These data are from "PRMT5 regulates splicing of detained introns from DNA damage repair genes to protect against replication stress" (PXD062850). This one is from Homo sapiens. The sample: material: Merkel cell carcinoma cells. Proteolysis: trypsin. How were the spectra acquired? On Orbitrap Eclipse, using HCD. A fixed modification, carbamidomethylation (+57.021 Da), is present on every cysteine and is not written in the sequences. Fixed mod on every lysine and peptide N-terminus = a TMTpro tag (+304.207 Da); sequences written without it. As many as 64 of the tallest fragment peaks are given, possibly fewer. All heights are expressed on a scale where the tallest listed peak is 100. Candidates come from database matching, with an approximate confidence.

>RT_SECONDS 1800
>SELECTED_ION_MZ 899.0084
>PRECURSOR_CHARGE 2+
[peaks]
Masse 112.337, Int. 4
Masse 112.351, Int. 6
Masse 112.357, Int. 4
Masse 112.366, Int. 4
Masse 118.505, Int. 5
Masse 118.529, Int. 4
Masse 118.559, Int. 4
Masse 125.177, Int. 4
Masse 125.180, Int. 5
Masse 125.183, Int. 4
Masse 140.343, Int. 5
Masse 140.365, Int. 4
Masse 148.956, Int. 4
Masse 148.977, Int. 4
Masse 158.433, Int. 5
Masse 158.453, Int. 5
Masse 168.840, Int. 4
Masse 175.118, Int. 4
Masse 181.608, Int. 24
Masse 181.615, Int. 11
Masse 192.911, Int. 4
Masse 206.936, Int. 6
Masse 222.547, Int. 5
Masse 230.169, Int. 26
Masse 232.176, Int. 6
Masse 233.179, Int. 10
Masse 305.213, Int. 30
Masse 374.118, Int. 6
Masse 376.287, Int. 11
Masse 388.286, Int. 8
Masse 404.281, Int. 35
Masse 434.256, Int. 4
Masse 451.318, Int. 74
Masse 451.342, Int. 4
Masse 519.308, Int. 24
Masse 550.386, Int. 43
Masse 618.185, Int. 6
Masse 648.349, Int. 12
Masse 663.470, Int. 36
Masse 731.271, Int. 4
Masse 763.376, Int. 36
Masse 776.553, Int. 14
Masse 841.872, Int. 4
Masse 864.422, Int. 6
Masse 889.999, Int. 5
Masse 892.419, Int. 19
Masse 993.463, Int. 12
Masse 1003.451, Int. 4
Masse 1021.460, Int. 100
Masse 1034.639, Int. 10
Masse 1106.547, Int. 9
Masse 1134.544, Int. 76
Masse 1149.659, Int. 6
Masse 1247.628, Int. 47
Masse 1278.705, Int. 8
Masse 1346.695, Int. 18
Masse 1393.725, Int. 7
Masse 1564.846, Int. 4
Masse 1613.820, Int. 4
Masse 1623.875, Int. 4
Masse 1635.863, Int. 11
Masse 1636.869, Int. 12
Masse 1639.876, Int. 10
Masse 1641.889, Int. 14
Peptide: VDEDEEIIVK, probability 0.99
Formula: C67[13C]14H135N13[15N]4O27
Theoretical neutral mass: 1796.0064 Da
Bond coverage: 9 of 9
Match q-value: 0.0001
Taxon: Homo sapiens
Neutral mass: 1796.002 Da
Stretches of unproven order: none
Marked peaks:
  451.318 y1+
  550.386 y2+
  663.470 y3+
  776.553 y4+
  1034.639 y6+
  1149.659 y7+
  1278.705 y8+
  1393.725 y9+
  404.281 b1+
  519.308 b2+
  648.349 b3+
  763.376 b4+
  892.419 b5+
  1021.460 b6+
  1134.544 b7+
  1247.628 b8+
  1346.695 b9+
  1003.451 b6-H2O+
  376.287 a1+
  864.422 a5+
  993.463 a6+
  1106.547 a7+
  889.999 prec-H2O++
  374.118 int(EDE)
  305.213 tag ion